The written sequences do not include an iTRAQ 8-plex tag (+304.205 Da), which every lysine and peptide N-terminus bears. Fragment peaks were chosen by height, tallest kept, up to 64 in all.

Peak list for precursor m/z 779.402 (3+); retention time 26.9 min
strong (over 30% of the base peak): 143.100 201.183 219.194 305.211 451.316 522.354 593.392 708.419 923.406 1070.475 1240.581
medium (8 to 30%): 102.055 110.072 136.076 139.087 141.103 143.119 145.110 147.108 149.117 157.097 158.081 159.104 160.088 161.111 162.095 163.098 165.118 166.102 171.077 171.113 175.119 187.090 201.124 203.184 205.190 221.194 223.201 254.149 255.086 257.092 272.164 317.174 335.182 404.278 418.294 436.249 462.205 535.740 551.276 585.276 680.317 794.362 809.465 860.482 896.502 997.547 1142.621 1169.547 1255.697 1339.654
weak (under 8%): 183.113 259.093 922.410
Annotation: 102.06 -> Imm-E | 143.12 -> VA-28 internal | 171.11 -> VA internal | 183.11 -> VT-18 internal | 201.12 -> VT internal | 305.21 -> intact tag | 436.25 -> b1 | 451.32 -> y1 | 522.35 -> y2 | 551.28 -> b2 | 593.39 -> y3 | 680.32 -> b3 | 708.42 -> y4 | 794.36 -> b4 | 809.47 -> y5 | 896.50 -> y6 | 923.41 -> b5 | 997.55 -> y7 | 1070.48 -> b6 | 1169.55 -> b7 | 1240.58 -> b8 | 1339.65 -> b9
Candidate: MDENEFVAVTSTN[+0.9840]AAK, 99%
PTMs: deamidation on N13; Matched intensity: 47%; Backbone bonds with an ion: 15 of 15; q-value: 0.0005; Source protein: Dihydropyrimidinase like 4 (A0A3Q1FNV8); Observed mass: 2335.184 Da; Residues whose order the peaks leave open: none

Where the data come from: Sample organism: Acanthochromis polyacanthus. Experimental condition: material: whole brain; time: juvenile, 5 weeks old; extract: protein, tryptic peptides, SCX fractionated; mixed channels: control and elevated CO2 (short-term, long-term, inter-generational) for sensitive and tolerant parental phenotypes. The enzyme used for digestion was trypsin. Instrument for these spectra: Q Exactive HF.